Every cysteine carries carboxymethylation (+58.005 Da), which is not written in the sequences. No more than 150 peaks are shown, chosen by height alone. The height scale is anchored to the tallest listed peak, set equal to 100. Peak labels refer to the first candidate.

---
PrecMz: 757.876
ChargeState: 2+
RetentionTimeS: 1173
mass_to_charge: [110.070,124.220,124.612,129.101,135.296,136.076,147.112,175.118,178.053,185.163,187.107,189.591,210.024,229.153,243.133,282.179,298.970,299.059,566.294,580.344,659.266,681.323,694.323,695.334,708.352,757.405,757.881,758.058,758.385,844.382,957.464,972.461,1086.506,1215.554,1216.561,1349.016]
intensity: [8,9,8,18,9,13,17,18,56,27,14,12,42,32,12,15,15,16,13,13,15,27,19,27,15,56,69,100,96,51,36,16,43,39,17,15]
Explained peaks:
- 129.101: y1-H2O
- 136.076: imm Y
- 147.112: y1
- 187.107: b2
- 243.133: internal-LE
- 282.179: b3-H2O
- 681.323: y6
- 844.382: y7
- 957.464: y8
- 1086.506: y9
- 1215.554: y10
- 1216.561: y10 iso1
Shortlist: {"VSLEEIYSGCTKK": "99%"}
Theoretical neutral mass: 1513.7334 Da | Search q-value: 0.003 | Source protein: DnaJ homolog subfamily B member 1 (DNAJB1, P25685) | Protein's organism: Homo sapiens | Order not fixed by the main ion series: V1-S2, S8-K12

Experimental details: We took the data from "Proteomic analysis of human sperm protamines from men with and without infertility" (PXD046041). Species: Homo sapiens. Sample conditions: material: sperm; extract: acid-extracted protamines, gel bands of protamine 1 and 2. Cleaved with trypsin. Instrument used: Orbitrap Fusion Lumos.